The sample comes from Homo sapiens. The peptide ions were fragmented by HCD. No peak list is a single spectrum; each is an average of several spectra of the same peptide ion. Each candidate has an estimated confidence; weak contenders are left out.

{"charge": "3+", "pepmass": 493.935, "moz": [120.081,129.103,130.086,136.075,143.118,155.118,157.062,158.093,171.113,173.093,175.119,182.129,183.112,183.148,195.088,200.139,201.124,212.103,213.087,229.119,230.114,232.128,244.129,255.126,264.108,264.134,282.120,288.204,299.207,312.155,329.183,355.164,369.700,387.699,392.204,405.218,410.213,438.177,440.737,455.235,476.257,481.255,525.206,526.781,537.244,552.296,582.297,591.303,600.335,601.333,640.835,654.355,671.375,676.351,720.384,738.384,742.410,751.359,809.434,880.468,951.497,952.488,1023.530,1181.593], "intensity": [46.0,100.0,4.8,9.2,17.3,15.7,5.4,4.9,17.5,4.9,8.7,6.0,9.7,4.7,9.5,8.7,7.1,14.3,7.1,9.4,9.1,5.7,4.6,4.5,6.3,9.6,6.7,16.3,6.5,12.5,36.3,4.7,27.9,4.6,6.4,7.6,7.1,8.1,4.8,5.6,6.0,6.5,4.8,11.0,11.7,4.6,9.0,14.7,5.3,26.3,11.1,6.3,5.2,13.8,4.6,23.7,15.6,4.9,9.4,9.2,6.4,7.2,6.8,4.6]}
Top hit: KAVETAAAHGSKPNV
Chance of being right: 99%
Molecular formula: C63H106N20O21
Cleavages seen: 12 of 14
What each peak is:
m/z 232.13: y2 +NV
m/z 329.18: y3 +P
m/z 601.33: y6 +GSK
m/z 738.38: y7 +H
m/z 369.70: y7^2
m/z 809.43: y8 +A
m/z 405.22: y8^2
m/z 880.47: y9 +A
m/z 440.74: y9^2
m/z 951.50: y10 +A
m/z 476.26: y10^2
m/z 526.78: y11^2 +T
m/z 1181.59: y12 +E
m/z 591.30: y12^2
m/z 640.84: y13^2 +V
m/z 676.35: y14^2 +A
m/z 200.14: b2 +KA
m/z 299.21: b3 +V
m/z 600.34: b6 +ETA
m/z 671.38: b7 +A
m/z 742.41: b8 +A
m/z 1023.53: b11 +HGS
m/z 312.16: y3-NH3
m/z 720.38: y7-H2O
m/z 582.30: y12-H2O^2
m/z 182.13: b2-H2O
m/z 183.11: b2-NH3
m/z 654.36: b7-NH3
m/z 143.12: internal AV-CO
m/z 171.11: internal AV
m/z 173.09: internal TA
m/z 195.09: internal HG
m/z 201.12: internal VE-CO
m/z 212.10: internal PN
m/z 229.12: internal VE
m/z 244.13: internal TAA
m/z 264.11: internal HGS-H2O
m/z 282.12: internal HGS
m/z 410.21: internal HGSK
m/z 952.49: y10+i